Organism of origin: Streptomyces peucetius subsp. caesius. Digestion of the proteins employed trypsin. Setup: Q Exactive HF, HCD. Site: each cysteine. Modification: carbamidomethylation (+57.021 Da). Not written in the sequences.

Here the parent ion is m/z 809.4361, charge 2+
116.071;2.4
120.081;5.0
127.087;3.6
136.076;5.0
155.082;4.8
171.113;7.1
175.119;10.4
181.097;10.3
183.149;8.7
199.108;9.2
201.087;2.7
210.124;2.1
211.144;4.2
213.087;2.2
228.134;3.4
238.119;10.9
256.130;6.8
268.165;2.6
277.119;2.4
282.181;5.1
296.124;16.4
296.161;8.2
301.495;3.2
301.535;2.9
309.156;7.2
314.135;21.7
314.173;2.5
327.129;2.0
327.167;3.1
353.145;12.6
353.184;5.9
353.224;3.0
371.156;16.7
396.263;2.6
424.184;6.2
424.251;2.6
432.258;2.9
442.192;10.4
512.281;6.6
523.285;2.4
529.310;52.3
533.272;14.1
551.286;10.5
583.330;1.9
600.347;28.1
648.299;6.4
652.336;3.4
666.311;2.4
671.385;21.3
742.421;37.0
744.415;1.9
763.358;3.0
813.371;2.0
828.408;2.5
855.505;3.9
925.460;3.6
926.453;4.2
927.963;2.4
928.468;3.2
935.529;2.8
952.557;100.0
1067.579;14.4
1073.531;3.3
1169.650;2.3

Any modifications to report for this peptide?
Reportable modification: yes; cyclisation to pyroglutamate on the N-terminus.

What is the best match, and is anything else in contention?
[Gln->pyro-Glu]-QLAGPTDPIAAAPGSIR
P(correct): 0.99
Other contenders: none found

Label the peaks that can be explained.
127.087 [internal-GP-28]; 155.082 [internal-GP]; 171.113 [internal-PT-28]; 175.119 [y1]; 181.097 [internal-PT-18]; 183.149 [internal-PI-28]; 199.108 [internal-PT]; 211.144 [internal-PI]; 213.087 [internal-DP]; 238.119 [internal-GPT-18]; 256.130 [internal-GPT]; 268.165 [a3]; 282.181 [internal-PIA]; 296.124 [internal-PTD-18]; 296.161 [b3]; 314.135 [internal-PTD]; 327.167 [internal-AGPT]; 353.184 [b4]; 371.156 [internal-GPTD]; 432.258 [y4]; 512.281 [y5-17]; 523.285 [a6]; 529.310 [y5]; 533.272 [b6-18]; 551.286 [b6]; 600.347 [y6]; 648.299 [b7-18]; 666.311 [b7]; 671.385 [y7]; 742.421 [y8]; 763.358 [b8]; 855.505 [y9]; 935.529 [y10-17]; 952.557 [y10]; 1067.579 [y11]